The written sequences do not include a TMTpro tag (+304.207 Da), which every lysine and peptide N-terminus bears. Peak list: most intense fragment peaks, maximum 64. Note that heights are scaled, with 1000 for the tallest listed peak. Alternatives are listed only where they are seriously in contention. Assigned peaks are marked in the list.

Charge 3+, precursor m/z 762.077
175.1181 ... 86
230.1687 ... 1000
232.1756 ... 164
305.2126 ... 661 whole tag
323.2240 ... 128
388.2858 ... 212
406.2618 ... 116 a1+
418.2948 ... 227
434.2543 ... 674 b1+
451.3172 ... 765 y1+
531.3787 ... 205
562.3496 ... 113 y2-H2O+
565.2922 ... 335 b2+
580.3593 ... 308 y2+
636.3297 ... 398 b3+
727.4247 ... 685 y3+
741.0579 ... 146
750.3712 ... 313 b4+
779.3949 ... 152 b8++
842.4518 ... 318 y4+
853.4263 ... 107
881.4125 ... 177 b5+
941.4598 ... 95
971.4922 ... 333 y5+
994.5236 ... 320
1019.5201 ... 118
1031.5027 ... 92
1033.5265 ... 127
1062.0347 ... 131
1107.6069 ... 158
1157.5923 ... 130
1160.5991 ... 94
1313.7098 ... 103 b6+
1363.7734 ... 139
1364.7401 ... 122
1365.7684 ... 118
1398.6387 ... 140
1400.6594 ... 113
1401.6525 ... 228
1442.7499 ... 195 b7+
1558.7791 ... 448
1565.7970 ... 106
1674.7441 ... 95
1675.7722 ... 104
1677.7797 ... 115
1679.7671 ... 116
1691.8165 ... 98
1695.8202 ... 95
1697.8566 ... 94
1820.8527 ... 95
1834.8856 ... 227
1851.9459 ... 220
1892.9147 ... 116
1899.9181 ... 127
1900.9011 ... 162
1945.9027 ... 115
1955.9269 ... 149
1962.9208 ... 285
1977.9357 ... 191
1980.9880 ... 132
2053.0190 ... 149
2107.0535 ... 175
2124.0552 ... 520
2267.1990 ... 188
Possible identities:
  EMANMKEDFEK [0.99]
Formula: C81[13C]21H165N17[15N]6O30S2
Share of listed intensity explained: 40%
Cleavages seen: 10 of 10
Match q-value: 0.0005
Protein: Myosin-4 (Myh4, Q5SX39)
Protein positions: 852-862
Species: Mus musculus
Measured neutral mass: 2283.209 Da

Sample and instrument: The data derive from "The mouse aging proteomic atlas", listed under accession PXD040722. The biological material was derived from Mus musculus. Experimental condition: strain: C57BL/6J; genotype: wild type; mixed in run: ages 6, 15, 24 and 30 months. Proteolytic enzyme: trypsin. Spectra were acquired on Orbitrap Fusion Lumos.